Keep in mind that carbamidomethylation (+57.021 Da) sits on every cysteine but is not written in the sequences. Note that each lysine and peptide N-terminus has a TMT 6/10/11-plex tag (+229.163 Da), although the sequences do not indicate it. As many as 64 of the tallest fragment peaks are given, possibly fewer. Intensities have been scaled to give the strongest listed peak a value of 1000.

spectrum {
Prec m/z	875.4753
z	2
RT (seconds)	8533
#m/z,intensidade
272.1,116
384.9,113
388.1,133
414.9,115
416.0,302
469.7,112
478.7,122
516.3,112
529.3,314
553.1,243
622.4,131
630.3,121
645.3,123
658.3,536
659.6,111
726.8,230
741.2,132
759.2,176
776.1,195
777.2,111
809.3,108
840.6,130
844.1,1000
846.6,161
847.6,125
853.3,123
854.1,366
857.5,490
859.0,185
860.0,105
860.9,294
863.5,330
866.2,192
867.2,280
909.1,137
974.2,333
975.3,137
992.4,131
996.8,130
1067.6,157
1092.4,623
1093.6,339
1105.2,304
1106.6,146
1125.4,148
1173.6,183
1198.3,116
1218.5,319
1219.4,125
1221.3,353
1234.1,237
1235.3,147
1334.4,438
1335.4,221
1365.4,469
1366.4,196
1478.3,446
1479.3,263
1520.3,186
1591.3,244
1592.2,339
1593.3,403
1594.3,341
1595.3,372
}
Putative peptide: GELETSQMLFIPR
Conf.: 0.99
Chemical formula: C75[13C]4H129N18[15N]O23S
Matched intensity: 41%
Bond coverage: 9 of 12
Protein's organism: Mus musculus
Stretches of unproven order: G1-E2, S6-Q7, P12-R13
Interpreted peaks: 272.1 y(2) +PR, 384.9 y(3) +I, 645.3 y(5) +LF, 776.1 y(6) +M, 1092.4 y(9) +TSQ, 1221.3 y(10) +E, 1334.4 y(11) +L, 416.0 b(2) +GE, 529.3 b(3) +L, 658.3 b(4) +E, 759.2 b(5) +T, 974.2 b(7) +SQ, 1105.2 b(8) +M, 1218.5 b(9) +L, 1365.4 b(10) +F, 741.2 b(5)-H2O, 388.1 a(2), 866.2 prec-H2O²⁺, 777.2 y(6) 13C, 975.3 b(7) 13C, 1093.6 y(9) 13C, 1219.4 b(9) 13C, 1335.4 y(11) 13C, 1366.4 b(10) 13C

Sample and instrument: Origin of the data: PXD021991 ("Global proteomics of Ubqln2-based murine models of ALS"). Species in the dataset: Homo sapiens and Mus musculus. Sample conditions: material: hippocampus; tmt channels: Ubqln2 knockout and wild type littermates mixed; method: TMT10-plex SPS-MS3, Orbitrap Fusion; fraction: 7. Peptides were generated by digestion with trypsin. These are CID spectra. The fragment scans are low resolution (about ±0.5 m/z).